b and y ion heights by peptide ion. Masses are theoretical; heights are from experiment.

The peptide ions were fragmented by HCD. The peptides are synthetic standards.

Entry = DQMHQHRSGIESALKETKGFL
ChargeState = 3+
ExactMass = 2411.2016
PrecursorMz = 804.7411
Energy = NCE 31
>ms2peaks
132.102;9 = y1
244.093;100 = b2
279.170;10 = y2
375.133;9 = b3
464.287;29 = y4
467.209;16 = b7^2
510.725;7 = b8^2
512.192;23 = b4
539.236;28 = b9^2
565.334;20 = y5
595.778;32 = b10^2
640.251;26 = b5
660.299;51 = b11^2
694.377;16 = y6
703.815;22 = b12^2
739.334;52 = b13^2
795.876;57 = b14^2
818.457;15 = y15^2
822.472;21 = y7
859.923;33 = b15^2
886.986;42 = y16^2
924.445;23 = b16^2
935.556;10 = y8
951.016;27 = y17^2
1019.545;30 = y18^2
1039.016;19 = b18^2
1067.526;10 = b19^2
1085.065;19 = y19^2
1093.625;14 = y10
1222.668;7 = y11

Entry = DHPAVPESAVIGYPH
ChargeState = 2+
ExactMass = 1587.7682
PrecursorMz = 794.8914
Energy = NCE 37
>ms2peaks
156.077;38 = y1
253.093;100 = b2
253.130;62 = y2
350.146;10 = b3
416.193;3 = y3
417.193;1 = b8^2
421.183;28 = b4
473.214;11 = y4
502.246;4 = b10^2
520.251;20 = b5
535.269;2 = y10^2
586.298;7 = y5
587.299;1 = b12^2
685.367;2 = y6
746.347;1 = b7
756.404;1 = y7
833.379;1 = b8
843.436;1 = y8
904.416;4 = b9
972.479;1 = y9
1003.484;3 = b10
1069.531;7 = y10
1116.568;1 = b11
1173.590;2 = b12
1336.653;2 = b13
1336.690;2 = y13

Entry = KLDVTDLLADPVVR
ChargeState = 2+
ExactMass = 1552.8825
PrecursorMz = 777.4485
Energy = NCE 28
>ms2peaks
175.119;10 = y1
242.186;6 = b2
274.187;1 = y2
357.213;8 = b3
456.282;10 = b4
470.309;100 = y4
557.329;5 = b5
585.336;8 = y5
591.324;1 = b11^2
656.373;19 = y6
672.356;11 = b6
713.401;1 = y13^2
769.457;20 = y7
785.440;9 = b7
882.541;18 = y8
898.524;11 = b8
969.562;6 = b9
997.568;16 = y9
1084.589;35 = b10
1098.615;31 = y10
1197.684;10 = y11
1280.710;1 = b12
1312.711;23 = y12
1379.778;2 = b13
1425.795;11 = y13

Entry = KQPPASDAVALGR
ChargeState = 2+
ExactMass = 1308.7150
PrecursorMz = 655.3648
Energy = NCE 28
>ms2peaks
175.119;1 = y1
232.140;1 = y2
257.161;6 = b2
345.224;1 = y3
354.214;1 = b3
416.262;1 = y4
478.762;6 = y10^2
515.330;1 = y5
527.288;100 = y11^2
586.367;2 = y6
591.317;1 = y12^2
701.394;1 = y7
724.362;1 = b7
788.426;2 = y8
859.463;1 = y9
956.516;7 = y10
1053.569;42 = y11
1078.589;1 = b11
1181.627;1 = y12

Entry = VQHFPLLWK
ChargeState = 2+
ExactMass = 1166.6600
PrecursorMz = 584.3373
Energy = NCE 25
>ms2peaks
147.113;9 = y1
228.134;29 = b2
333.192;14 = y2
365.193;26 = b3
446.276;3 = y3
470.774;100 = y7^2
511.285;1 = b8^2
512.262;14 = b4
534.803;12 = y8^2
656.413;31 = y5
722.398;4 = b6
803.481;31 = y6
835.482;13 = b7
940.540;64 = y7
1021.562;7 = b8
1068.599;1 = y8

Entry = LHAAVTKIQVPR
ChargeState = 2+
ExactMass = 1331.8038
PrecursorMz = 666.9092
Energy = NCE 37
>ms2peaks
175.119;66 = y1
251.150;95 = b2
272.172;25 = y2
322.187;47 = b3
393.224;15 = b4
492.293;8 = b5
499.299;8 = y4
541.838;7 = y10^2
610.367;13 = y11^2
612.383;14 = y5
740.478;16 = y6
841.525;45 = y7
940.594;31 = y8
1011.631;54 = y9
1082.668;100 = y10

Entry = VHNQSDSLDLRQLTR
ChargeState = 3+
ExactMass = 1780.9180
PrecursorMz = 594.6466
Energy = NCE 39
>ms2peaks
175.119;23 = y1
237.135;42 = b2
276.167;4 = y2
337.209;2 = y5^2
351.178;6 = b3
389.251;4 = y3
393.751;100 = y6^2
451.264;3 = y7^2
479.236;1 = b4
507.806;1 = y8^2
517.309;10 = y4
551.322;34 = y9^2
566.268;1 = b5
608.836;3 = y10^2
652.352;10 = y11^2
673.410;1 = y5
716.381;12 = y12^2
768.327;1 = b7
773.403;41 = y13^2
786.494;4 = y6
841.932;1 = y14^2
901.521;1 = y7
996.438;1 = b9

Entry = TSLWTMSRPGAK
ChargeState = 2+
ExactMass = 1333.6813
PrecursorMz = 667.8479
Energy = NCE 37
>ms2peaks
147.113;6 = y1
189.087;25 = b2
218.150;3 = y2
275.171;2 = y3
302.171;6 = b3
372.224;24 = y4
373.703;1 = y7^2
424.226;2 = y8^2
488.250;6 = b4
517.266;6 = y9^2
528.325;5 = y5
573.808;2 = y10^2
589.298;2 = b5
615.357;23 = y6
617.324;2 = y11^2
720.339;6 = b6
746.398;40 = y7
847.445;100 = y8
963.472;2 = b8
1033.525;53 = y9
1117.546;1 = b10
1146.609;9 = y10
1188.583;1 = b11
1233.641;1 = y11

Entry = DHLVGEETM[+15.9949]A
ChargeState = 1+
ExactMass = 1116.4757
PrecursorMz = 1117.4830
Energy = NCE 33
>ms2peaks
237.090;4 = y2
253.093;67 = b2
338.138;6 = y3
366.177;100 = b3
465.246;30 = b4
467.181;1 = y4
522.267;11 = b5
651.310;18 = b6
653.245;2 = y6
780.352;13 = b7
865.397;2 = y8
881.400;5 = b8
1002.456;1 = y9
1028.435;2 = b9

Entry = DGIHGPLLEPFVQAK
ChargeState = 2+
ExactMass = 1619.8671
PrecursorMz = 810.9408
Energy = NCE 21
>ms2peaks
147.113;4 = y1
218.150;7 = y2
346.208;11 = y3
423.199;44 = b4
445.277;3 = y4
480.220;28 = b5
515.272;2 = b10^2
588.806;2 = b11^2
638.340;4 = b12^2
668.375;79 = y12^2
689.398;21 = y6
702.370;5 = b13^2
724.917;4 = y13^2
737.888;8 = b14^2
753.427;100 = y14^2
803.441;15 = b8
818.441;12 = y7
931.525;5 = y8
932.484;20 = b9
1141.662;23 = y10
1176.605;3 = b11
1198.683;45 = y11
1275.673;8 = b12
1403.732;5 = b13
1474.769;4 = b14